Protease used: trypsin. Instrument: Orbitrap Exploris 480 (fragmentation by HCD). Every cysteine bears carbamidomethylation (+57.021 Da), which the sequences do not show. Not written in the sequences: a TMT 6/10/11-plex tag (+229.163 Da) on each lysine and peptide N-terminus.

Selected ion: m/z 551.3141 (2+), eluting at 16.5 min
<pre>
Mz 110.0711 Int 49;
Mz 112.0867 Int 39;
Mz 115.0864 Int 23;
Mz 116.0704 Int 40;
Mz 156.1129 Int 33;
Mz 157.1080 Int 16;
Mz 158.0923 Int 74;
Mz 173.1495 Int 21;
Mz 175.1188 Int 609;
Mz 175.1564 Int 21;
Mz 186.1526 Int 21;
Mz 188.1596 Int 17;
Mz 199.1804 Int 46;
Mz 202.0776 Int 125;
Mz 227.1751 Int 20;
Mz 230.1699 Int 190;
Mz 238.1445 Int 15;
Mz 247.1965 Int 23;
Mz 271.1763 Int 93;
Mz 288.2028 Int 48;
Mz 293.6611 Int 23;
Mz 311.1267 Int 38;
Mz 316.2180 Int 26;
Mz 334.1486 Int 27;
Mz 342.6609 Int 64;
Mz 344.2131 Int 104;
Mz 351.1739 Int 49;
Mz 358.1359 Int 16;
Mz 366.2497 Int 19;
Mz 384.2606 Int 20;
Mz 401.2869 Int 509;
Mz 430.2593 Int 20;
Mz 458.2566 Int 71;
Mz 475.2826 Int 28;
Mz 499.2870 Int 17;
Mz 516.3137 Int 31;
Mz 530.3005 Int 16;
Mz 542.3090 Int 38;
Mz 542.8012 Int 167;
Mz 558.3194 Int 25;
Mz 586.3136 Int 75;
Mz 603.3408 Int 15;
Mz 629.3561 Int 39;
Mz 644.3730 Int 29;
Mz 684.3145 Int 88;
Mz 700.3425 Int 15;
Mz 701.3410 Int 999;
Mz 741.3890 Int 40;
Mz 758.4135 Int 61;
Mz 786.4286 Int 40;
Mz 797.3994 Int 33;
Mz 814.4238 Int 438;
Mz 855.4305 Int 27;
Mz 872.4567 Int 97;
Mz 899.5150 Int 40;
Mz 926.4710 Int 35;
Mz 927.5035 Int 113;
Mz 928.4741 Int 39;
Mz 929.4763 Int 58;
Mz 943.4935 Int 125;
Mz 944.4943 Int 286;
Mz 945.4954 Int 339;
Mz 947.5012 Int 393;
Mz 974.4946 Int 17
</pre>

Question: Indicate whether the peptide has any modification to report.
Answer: Nope.

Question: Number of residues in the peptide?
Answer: Residue count: 7.

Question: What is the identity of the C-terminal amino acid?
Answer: Arginine [R].

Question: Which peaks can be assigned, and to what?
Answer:
112.09  immonium R-NH3
157.11  y(1)-H2O
158.09  y(1)-NH3
175.12  y(1)
199.18  int LI-CO
227.18  int LI
230.17  whole tag
271.18  y(2)-NH3
288.20  y(2)
316.22  a(1)
344.21  b(1)
358.14  int NQD
384.26  y(3)-NH3
401.29  y(3)
430.26  a(2)
458.26  b(2)
499.29  y(4)-NH3
516.31  y(4)
542.31  prec-H2O²⁺
542.80  prec-NH3²⁺
558.32  a(3)
586.31  b(3)
644.37  y(5)
684.31  b(4)-NH3
701.34  b(4)
741.39  y(6)-NH3
758.41  y(6)
786.43  a(5)
797.40  b(5)-NH3
814.42  b(5)
899.52  a(6)
927.50  b(6)

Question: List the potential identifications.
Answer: NNQDLIR
Estimated confidence: 99%

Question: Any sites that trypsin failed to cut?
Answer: There are none.

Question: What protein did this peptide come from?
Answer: Uncharacterized protein (EU348_09450, A0A411DM05, Chryseobacterium indologenes), residues 202 to 208.

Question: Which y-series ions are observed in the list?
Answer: y1, y2, y3, y4, y5 and y6.